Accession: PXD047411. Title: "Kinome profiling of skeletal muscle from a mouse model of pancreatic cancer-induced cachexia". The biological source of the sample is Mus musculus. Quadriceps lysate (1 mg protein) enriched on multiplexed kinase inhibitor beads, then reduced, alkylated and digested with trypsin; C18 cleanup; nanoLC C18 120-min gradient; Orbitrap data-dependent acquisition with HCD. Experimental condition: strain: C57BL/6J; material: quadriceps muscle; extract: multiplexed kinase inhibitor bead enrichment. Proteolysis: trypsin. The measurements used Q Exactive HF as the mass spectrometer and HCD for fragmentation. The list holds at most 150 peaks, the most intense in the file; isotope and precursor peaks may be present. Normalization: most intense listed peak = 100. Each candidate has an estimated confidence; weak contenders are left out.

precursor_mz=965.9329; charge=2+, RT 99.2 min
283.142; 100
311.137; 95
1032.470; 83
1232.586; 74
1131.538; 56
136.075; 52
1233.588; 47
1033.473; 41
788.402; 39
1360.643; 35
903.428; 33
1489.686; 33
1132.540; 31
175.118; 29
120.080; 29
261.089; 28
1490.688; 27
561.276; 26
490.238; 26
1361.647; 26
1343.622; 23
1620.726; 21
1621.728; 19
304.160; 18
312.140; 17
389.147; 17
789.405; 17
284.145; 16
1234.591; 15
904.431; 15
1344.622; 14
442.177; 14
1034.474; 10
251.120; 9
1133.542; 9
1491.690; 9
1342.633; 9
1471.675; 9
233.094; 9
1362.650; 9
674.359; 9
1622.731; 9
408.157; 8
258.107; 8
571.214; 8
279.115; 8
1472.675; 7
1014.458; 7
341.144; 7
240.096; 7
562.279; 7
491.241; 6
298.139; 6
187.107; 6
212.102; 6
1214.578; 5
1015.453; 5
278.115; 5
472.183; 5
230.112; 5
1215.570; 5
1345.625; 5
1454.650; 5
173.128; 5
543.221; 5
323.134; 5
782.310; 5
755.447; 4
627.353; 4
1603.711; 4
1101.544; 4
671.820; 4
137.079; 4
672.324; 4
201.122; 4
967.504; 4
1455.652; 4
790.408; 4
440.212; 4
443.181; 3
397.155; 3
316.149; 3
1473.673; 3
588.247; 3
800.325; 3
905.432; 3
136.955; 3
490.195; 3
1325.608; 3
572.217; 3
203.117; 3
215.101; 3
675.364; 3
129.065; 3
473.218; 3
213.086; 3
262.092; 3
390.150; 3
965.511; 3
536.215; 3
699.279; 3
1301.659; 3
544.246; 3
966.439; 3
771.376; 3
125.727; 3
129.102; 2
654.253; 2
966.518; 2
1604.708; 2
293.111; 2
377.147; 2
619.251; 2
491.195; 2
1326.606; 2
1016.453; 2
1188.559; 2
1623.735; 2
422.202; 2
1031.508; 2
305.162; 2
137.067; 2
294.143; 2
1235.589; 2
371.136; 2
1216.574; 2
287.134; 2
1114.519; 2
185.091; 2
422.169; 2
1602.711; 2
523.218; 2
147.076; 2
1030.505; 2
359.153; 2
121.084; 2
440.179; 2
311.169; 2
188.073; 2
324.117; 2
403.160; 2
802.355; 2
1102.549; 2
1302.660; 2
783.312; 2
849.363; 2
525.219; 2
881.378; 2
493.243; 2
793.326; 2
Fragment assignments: y1 at 175.118, y2 at 304.160, y3 at 490.238, y4 at 561.276, y5 at 674.359, y6 at 788.402, y7 at 903.428, y8 at 1032.470, y9 at 1131.538, y10 at 1232.586, y11 at 1360.643, y12 at 1489.686, y13 at 1620.726, b2 at 311.137, b3 at 442.177, b4 at 571.214, b5 at 699.279, b6 at 800.325, y2-17 at 287.134, y4-17 at 544.246, y6-17 at 771.376, y8-18 at 1014.458, y9-17 at 1114.519, y10-18 at 1214.578, y11-18 at 1342.633, y11-17 at 1343.622, y11-18^2+ at 671.820, y12-18 at 1471.675, y13-18 at 1602.711, y13-17 at 1603.711, y13-17^2+ at 802.355, b6-18 at 782.310, b7-18 at 881.378, a2 at 283.142, a4 at 543.221, int. TV-28 at 173.128, int. TV at 201.122, int. QT-18 at 212.102, int. QT at 230.112, int. ME-28 at 233.094, int. EQ-18 at 240.096, int. FM-28 at 251.120, int. EQ at 258.107, int. ME at 261.089, int. FM at 279.115, int. EQT-18 at 341.144, int. EQT at 359.153, int. MEQ-18 at 371.136, int. MEQ at 389.147, int. FME at 408.157, int. MEQT at 490.195, int. FMEQ at 536.215, imm F at 120.080, imm Y at 136.075, imm F iso1 at 121.084, imm Y iso1 at 137.079, int. ME iso1 at 262.092, a2 iso1 at 284.145, y2 iso1 at 305.162, b2 iso1 at 312.140, int. MEQ iso1 at 390.150, b3 iso1 at 443.181, y3 iso1 at 491.241, y4 iso1 at 562.279, b4 iso1 at 572.217, y11-18^2+ iso1 at 672.324, y5 iso1 at 675.364, b6-18 iso1 at 783.312, y6 iso1 at 789.405, y6 iso2 at 790.408, y7 iso1 at 904.431, y7 iso2 at 905.432, y8-18 iso1 at 1015.453, y8-18 iso2 at 1016.453, y8 iso1 at 1033.473, y8 iso2 at 1034.474, y9 iso1 at 1132.540, y9 iso2 at 1133.542, y10 iso1 at 1233.588, y10 iso2 at 1234.591, y10 iso3 at 1235.589, y11-17 iso1 at 1344.622, y11-17 iso2 at 1345.625, y11 iso1 at 1361.647, y11 iso2 at 1362.650, y12-18 iso1 at 1472.675, y12-18 iso2 at 1473.673, y12 iso1 at 1490.688, y12 iso2 at 1491.690, y13-17 iso1 at 1604.708, y13 iso1 at 1621.728, y13 iso2 at 1622.731, y13 iso3 at 1623.735
Suggested sequence: YFMEQTVEDNLAWER [firm, 99%]
Formula: C86H123N21O28S
Backbone bonds with an ion: 13 of 14
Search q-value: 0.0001
Source protein: Myomesin 2 (Myom2, Q14BI5)
Measured neutral mass: 1929.851 Da
Stretches of unproven order: Y1-F2